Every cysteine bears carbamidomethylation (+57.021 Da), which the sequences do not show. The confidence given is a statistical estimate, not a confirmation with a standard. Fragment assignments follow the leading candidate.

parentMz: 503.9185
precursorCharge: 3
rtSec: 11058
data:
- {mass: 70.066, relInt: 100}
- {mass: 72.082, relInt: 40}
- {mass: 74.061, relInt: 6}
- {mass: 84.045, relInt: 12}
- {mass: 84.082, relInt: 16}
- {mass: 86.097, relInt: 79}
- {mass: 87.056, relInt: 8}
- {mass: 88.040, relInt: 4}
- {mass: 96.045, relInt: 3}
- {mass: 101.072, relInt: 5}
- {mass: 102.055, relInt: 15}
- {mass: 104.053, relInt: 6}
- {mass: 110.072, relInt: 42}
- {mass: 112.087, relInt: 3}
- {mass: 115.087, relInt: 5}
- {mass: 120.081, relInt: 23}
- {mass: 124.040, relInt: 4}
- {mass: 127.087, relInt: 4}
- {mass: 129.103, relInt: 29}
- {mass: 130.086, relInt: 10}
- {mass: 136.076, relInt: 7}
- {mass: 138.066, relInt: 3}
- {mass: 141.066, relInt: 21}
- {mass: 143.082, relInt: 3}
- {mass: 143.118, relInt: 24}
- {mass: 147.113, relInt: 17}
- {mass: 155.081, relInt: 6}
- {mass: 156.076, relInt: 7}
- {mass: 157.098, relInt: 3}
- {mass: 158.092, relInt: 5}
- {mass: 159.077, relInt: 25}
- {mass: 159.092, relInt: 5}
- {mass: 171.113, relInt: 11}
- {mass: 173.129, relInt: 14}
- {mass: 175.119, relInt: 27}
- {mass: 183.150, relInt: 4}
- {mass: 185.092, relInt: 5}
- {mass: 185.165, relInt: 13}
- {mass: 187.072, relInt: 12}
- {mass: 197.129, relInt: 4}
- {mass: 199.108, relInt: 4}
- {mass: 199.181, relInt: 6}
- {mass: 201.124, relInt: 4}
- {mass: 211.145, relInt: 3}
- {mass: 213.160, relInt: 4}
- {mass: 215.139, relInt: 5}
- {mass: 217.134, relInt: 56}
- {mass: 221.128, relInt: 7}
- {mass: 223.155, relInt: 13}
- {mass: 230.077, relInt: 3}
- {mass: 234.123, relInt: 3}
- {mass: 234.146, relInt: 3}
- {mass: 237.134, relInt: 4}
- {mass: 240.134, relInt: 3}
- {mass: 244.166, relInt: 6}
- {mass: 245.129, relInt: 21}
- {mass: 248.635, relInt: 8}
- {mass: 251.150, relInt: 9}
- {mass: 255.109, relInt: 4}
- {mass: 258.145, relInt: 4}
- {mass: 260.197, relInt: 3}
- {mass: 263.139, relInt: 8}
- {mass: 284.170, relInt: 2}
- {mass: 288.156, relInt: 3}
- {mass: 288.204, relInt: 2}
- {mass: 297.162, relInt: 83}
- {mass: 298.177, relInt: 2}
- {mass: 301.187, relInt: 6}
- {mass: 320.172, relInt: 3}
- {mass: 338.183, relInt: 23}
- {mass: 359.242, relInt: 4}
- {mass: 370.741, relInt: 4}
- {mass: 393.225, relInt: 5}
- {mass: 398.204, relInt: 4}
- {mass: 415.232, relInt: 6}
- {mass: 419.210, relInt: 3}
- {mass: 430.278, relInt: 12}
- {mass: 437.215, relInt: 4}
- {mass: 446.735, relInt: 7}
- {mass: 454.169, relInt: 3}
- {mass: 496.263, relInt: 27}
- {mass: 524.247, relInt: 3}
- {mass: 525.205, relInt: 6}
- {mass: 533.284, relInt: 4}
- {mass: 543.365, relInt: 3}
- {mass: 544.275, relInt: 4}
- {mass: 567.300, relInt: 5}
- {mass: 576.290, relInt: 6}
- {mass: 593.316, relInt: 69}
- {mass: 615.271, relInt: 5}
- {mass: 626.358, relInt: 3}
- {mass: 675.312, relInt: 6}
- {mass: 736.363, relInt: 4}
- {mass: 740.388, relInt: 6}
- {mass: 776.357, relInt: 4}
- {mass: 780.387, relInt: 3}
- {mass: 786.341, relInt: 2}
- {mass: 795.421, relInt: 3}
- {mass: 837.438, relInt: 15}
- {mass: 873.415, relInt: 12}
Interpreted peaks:
  147.11 y1 +K
  74.06 y1++
  244.17 y2 +P
  301.19 y3 +G
  415.23 y4 +N
  544.28 y5 +E
  675.31 y6 +M
  776.36 y7 +T
  873.42 y8 +P
  437.22 y8++
  187.07 b2 +GE
  524.25 b5 +TVH
  129.10 y1-H2O
  130.09 y1-NH3
  398.20 y4-NH3
  159.08 a2
  320.17 int(TVH-H2O)
  338.18 int(TVH)
  70.07 Imm-P
  72.08 Imm-V
  84.05 Imm-E-H2O
  84.08 Imm-K-NH3
  86.10 Imm-L/I
  87.06 Imm-N
  102.06 Imm-E
  104.05 Imm-M
  110.07 Imm-H
Assignment: GETVHIPTMENGPK
How sure: secure, 99%
Modified residues: none; Mass error: +2.9 ppm; Intensity explained: 42%; Neutral mass: 1508.734 Da
Probable second peptide in the scan: AVPFPPSHR (2+), giving b2 171.11, y1 175.12, y4 496.26, y5 593.32, y6 740.39, y7 837.44

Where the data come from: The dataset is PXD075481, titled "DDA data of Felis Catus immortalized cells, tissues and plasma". Sample origin: Felis catus. Conditions of this sample: material: brain tissue; health: healthy. Peptides were generated by digestion with trypsin. Recorded with HCD fragmentation (instrument: Q Exactive HF).